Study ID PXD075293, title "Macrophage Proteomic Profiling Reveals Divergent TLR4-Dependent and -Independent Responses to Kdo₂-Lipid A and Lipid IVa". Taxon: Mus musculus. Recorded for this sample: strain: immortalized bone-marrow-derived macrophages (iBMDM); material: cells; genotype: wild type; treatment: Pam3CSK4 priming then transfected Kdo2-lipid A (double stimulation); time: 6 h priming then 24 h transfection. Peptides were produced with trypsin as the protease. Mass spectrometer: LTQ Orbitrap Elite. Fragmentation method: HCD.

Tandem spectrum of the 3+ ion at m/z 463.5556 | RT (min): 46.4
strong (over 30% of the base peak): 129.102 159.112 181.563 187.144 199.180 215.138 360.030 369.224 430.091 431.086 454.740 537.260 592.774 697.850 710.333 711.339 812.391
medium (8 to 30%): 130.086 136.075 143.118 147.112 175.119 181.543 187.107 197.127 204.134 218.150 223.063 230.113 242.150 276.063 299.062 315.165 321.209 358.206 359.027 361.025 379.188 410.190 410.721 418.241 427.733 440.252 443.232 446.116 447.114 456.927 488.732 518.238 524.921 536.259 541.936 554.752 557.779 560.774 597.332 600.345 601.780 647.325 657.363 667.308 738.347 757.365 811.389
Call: SVEPTHAPFM(+15.99)EK
Probability: 99%
Other contenders: none close
Formula: C61H93N15O20S
Monoisotopic mass: 1387.6442 Da
Error: +0.6 ppm
Share of listed intensity explained: 23%
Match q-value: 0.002
Protein's organism: Mus musculus
Measured neutral mass: 1387.645 Da
Order not fixed by the main ion series: S1-V2, T5-H6, P8-E11
Annotated peaks: 147.11 = y1, 667.31 = y5, 738.35 = y6, 488.73 = y8++, 537.26 = y9++, 601.78 = y10++, 187.11 = b2, 129.10 = y1-H2O, 130.09 = y1-NH3, 592.77 = y10-H2O++, 159.11 = a2